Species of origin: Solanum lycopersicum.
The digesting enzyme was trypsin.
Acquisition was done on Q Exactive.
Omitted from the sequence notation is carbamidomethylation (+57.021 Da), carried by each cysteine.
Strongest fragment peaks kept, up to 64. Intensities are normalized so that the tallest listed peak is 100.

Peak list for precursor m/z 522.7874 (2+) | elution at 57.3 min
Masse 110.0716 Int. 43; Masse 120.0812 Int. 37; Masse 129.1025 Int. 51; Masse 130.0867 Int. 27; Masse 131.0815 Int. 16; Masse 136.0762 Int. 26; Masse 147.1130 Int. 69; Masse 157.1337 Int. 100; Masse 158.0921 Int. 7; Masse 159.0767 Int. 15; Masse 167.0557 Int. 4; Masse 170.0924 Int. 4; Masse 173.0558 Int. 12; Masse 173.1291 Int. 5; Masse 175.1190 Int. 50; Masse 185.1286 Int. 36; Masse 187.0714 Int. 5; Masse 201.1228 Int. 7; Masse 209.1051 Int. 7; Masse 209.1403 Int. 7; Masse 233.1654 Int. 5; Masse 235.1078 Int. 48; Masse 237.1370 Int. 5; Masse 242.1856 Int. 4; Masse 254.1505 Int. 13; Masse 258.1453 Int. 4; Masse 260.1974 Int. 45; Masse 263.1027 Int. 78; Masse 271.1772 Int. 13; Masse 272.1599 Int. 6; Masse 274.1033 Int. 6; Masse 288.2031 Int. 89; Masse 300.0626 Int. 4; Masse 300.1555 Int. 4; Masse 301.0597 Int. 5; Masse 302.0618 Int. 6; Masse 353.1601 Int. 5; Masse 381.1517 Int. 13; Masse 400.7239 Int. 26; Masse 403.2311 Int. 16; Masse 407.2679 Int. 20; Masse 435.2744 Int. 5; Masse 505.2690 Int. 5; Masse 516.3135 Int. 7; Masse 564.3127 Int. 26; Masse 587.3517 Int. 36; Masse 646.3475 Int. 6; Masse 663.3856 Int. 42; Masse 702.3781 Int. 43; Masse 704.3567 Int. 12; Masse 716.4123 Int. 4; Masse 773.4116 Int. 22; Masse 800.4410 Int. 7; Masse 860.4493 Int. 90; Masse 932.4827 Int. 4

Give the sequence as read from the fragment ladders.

Taking the precursor at m/z 522.7874 with its charge of 2+, we get a neutral mass of 1043.560 Da.

y ions read from the C-terminal end; the starting point is water plus a proton (19.018):
y1 175.1190: +156.1012 = R
y2 288.2031: +113.0841 = L/I
y3 403.2311: +115.0280 = D
y4 516.3135: +113.0824 = L/I
y5 587.3517: +71.0382 = A
y6 702.3781: +115.0264 = D
y7 773.4116: +71.0335 = A
y8 860.4493: +87.0377 = S
Taking the last y ion from MH+ leaves 184.12 = a gap that could be A + L/I

Stepping through the b ions from the N-terminus, beginning from a proton (1.007):
b2 185.1286: +184.1213 = a gap that could be A + L/I
b3 272.1599: +87.0313 = S

Sequence with mass gaps: <gap 184.1213>SADALDLR. Any L could be I.

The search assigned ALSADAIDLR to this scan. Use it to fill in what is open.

AL accounts for the 184.1213 gap (calc. 184.121).
Calculated mass 1043.561 Da; observed 1043.560 Da.

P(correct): 99%
Ion assignments: 175.12 = y1; 288.20 = y2; 403.23 = y3; 516.31 = y4; 587.35 = y5; 702.38 = y6; 773.41 = y7; 860.45 = y8; 185.13 = b2; 272.16 = b3; 158.09 = y1-NH3; 271.18 = y2-NH3; 254.15 = b3-H2O; 157.13 = a2; 131.08 = internal SA-CO; 159.08 = internal SA; 173.13 = internal LS-CO; 187.07 = internal AD; 201.12 = internal LS; 274.10 = internal SAD; 300.16 = internal DAI